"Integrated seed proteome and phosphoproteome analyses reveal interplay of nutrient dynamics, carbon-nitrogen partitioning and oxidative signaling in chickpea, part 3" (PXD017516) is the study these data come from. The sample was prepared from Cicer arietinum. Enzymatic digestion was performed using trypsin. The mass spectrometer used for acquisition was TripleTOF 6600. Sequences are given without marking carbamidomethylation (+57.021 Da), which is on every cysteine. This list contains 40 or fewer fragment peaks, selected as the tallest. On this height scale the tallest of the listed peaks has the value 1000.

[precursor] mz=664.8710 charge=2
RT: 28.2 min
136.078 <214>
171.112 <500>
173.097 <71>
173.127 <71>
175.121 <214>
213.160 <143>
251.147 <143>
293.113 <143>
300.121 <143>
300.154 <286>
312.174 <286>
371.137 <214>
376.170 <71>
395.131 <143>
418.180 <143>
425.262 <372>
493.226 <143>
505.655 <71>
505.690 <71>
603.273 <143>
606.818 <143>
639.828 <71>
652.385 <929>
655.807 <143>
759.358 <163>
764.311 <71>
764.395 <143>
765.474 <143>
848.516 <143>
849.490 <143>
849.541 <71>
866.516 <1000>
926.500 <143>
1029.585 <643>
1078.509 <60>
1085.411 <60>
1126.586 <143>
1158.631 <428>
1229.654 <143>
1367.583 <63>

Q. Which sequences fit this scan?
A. VAEYTLNLLHR - 0.99

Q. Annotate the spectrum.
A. y1 (175.121); y2 (312.174); y3 (425.262); y5 (652.385); y6 (765.474); y7 (866.516); y8 (1029.585); y9 (1158.631); y10 (1229.654); b2 (171.112); b3 (300.154); y7-H2O (848.516); y7-NH3 (849.490); y10-NH3^2+ (606.818); internal-EY (293.113); immonium Y (136.078)

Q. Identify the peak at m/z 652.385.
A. The peak at m/z 652.385 comes from y5, that is, the last 5 residues (NLLHR), charge 1+.

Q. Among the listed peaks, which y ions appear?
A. y1, y2, y3, y5, y6, y7, y8, y9 and y10.